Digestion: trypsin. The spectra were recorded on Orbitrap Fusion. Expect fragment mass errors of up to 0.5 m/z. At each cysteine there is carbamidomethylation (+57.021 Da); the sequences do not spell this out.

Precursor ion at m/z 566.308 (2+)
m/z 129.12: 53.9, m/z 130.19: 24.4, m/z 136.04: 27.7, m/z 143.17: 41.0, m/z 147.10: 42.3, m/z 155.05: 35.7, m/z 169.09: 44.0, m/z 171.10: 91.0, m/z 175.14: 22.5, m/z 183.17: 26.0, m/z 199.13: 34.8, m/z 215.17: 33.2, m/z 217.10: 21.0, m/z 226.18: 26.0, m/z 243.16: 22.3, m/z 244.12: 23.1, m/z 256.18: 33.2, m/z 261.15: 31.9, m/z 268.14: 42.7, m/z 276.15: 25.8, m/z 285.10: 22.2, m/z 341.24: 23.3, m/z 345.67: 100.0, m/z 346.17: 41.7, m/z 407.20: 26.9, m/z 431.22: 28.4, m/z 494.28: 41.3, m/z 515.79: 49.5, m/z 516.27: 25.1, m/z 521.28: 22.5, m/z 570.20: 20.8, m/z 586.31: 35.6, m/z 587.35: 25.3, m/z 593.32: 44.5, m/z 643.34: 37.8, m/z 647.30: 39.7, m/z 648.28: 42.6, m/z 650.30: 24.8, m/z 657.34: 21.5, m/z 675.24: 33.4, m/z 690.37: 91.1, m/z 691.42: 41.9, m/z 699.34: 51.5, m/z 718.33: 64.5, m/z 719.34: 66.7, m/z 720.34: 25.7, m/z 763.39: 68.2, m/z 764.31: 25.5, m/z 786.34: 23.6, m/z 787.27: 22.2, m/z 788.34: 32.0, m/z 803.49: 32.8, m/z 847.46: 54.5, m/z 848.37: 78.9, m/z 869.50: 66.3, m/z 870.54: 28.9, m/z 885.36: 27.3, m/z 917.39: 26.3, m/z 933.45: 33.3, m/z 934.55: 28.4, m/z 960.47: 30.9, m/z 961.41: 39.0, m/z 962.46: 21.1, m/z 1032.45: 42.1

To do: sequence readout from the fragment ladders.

In neutral form, the 2+ precursor at m/z 566.308 has a mass of 1130.601 Da.

From the C-terminus, the y series, with water plus one proton (19.018) as its origin:
y1 147.10: +128.08 = K/Q
y2 261.15: +114.05 = N
y4 521.28: +260.13 = a gap (could be E + M, or F + L/I, or L/I + M(+15.99), or P + Y, in either order)
y5 650.30: +129.02 = E
y6 763.39: +113.09 = L/I
y8 933.45: +170.06 = a gap (could be A + V, or G + L/I, in either order)
MH+ exceeds the last y ion by 198.16, corresponding to a gap (could be P + T, or V + V, in either order)

b ions read from the N-terminal end; the starting point is a proton (1.007):
b2 199.13: +198.12 = a gap (could be P + T, or V + V, in either order)
b3 256.18: +57.05 = G

From b 256.18, y 763.39 and the neutral mass: 113.05 = L/I

Putting the steps together: [gap 198.12]GLLE[gap 260.13]N(K/Q). This is not a full sequence. L = Leu or Ile.

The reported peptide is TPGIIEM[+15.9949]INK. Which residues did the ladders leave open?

TP weighs 198.100, for the gap of 198.12.
M[+15.9949]I weighs 260.119, for the gap of 260.13.
The peptide's calculated mass is 1130.601 Da.

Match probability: 0.99
Peak assignments: 129.12 = y1-H2O, 147.10 = y1, 171.10 = a2, 199.13 = b2, 243.16 = y2-H2O, 244.12 = y2-NH3, 256.18 = b3, 261.15 = y2, 341.24 = a4, 515.79 = y9²⁺, 521.28 = y4, 650.30 = y5, 763.39 = y6, 764.31 = y6+i, 933.45 = y8